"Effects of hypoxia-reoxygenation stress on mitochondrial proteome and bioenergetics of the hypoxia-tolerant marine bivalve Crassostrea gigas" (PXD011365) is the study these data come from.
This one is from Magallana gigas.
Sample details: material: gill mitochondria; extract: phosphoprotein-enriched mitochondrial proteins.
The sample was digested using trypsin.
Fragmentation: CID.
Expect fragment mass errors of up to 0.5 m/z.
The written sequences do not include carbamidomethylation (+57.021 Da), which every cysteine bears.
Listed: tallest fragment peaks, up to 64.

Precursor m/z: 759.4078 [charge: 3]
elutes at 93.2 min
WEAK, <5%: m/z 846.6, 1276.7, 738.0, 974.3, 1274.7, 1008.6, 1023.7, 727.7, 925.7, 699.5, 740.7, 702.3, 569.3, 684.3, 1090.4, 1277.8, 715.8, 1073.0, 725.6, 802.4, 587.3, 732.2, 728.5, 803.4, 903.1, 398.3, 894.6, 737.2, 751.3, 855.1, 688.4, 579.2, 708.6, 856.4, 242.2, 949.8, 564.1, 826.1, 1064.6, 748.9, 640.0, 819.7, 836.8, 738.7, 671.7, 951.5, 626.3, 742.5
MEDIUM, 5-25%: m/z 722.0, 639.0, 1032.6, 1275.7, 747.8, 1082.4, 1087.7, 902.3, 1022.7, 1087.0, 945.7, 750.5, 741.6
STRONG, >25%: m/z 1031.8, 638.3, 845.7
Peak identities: {"y5": 638.3, "y15^2+": 740.7, "y17^2+ +PI": 845.7, "y18^2+ +I": 902.3, "y19^2+ +S": 945.7, "y20^2+ +G": 974.3, "y21^2+ +N[Deamidated]": 1031.8, "y22^2+ +T": 1082.4, "y22^3+": 722.0, "b16^2+": 727.7, "y21-H2O^2+": 1022.7, "b6-H2O": 569.3}
Suggested sequence: LTN[Deamidated]GSIPIIGVGGVSSGQEAYKK
Match confidence: 0.75